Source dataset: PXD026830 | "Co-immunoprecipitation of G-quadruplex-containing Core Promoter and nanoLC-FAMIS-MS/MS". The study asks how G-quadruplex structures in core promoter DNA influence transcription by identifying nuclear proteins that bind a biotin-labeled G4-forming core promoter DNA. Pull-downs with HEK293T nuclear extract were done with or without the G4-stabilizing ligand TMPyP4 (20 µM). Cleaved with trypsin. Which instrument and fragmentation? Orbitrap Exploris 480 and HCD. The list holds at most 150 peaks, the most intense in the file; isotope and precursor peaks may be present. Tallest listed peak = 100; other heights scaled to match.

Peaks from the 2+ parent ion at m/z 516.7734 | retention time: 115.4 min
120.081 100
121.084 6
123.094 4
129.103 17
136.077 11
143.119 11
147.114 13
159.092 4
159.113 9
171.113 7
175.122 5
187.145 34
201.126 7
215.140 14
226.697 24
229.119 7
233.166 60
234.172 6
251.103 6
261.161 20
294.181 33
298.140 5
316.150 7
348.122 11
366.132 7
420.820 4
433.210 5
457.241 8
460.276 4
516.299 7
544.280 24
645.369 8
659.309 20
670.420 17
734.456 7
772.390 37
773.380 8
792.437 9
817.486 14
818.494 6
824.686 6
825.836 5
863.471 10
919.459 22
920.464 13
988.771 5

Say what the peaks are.
147.114 = y1 | 294.181 = y2 | 457.241 = y3 | 544.280 = y4 | 659.309 = y5 | 772.390 = y6 | 919.459 = y7 | 261.161 = b2 | 129.103 = y1-H2O | 233.166 = a2 | 201.126 = internal-LD-CO | 229.119 = internal-LD | 251.103 = internal-SY | 298.140 = internal-LDS-H2O | 316.150 = internal-LDS | 348.122 = internal-DSY-H2O | 366.132 = internal-DSY | 120.081 = imm(F) | 136.077 = imm(Y) | 121.084 = imm(F) M+1 | 920.464 = y7 M+1

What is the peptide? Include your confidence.
  LFLDSYFK - 0.99

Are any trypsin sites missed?
No, none.